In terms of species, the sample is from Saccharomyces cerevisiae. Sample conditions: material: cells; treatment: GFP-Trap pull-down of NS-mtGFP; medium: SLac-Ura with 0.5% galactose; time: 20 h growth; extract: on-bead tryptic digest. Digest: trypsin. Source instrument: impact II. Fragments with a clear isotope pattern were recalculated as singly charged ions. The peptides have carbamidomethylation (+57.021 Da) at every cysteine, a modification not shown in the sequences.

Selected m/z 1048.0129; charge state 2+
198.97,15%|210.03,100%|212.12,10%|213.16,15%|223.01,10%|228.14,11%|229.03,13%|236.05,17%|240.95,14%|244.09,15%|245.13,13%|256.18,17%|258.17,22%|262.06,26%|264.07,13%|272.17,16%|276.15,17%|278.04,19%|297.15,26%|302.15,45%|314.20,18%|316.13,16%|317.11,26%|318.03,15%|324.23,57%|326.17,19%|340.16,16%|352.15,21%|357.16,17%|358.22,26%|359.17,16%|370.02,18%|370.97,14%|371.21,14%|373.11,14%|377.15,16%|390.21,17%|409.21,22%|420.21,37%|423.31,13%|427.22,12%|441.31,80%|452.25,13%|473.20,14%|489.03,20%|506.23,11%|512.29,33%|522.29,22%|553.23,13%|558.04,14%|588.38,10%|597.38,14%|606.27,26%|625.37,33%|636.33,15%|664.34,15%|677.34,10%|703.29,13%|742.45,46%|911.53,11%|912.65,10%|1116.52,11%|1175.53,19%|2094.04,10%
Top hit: [Acetyl]-MNAPDRFELFLLGEGESK [possible, 60%]
Observed mass: 2094.011 Da
Peak assignments:
y4	420.21
y6	606.27
b9	1116.52